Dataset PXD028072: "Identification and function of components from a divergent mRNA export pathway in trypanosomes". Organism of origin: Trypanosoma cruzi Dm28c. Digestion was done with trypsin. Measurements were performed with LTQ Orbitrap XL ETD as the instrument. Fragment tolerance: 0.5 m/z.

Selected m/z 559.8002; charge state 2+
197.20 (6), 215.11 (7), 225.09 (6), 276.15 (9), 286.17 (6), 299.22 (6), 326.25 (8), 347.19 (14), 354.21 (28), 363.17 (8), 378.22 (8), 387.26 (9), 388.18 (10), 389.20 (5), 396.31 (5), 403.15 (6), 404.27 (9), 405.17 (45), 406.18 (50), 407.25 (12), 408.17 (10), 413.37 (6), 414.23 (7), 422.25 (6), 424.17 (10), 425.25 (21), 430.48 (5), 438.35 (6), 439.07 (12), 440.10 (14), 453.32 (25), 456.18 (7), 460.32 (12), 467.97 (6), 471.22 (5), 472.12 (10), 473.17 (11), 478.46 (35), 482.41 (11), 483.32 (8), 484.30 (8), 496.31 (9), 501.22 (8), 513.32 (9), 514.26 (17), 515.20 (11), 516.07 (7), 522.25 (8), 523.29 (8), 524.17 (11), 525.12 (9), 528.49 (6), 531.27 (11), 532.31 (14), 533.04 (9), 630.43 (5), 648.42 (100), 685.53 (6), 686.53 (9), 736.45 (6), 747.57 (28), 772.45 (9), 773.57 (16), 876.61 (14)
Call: ELEVSTLAEK
How sure: 0.99
Could also be: none close
Modifications: none | Monoisotopic mass: 1117.5867 Da | Share of listed intensity explained: 33% | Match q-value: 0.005 | Protein match: MSP domain-containing protein (TCDM_13989, V5BI56) | Protein positions: 191-200 | Stretches of unproven order: E1-L2, S5-T6, E9-K10
Peak annotations:
a2	215.11
b2-H2O	225.09
y2	276.15
y3	347.19
b3-H2O	354.21
y8++	439.07
b4-H2O	453.32
y4	460.32
b4	471.22
y6-H2O	630.43
y6	648.42
y7	747.57
b7	772.45
y8	876.61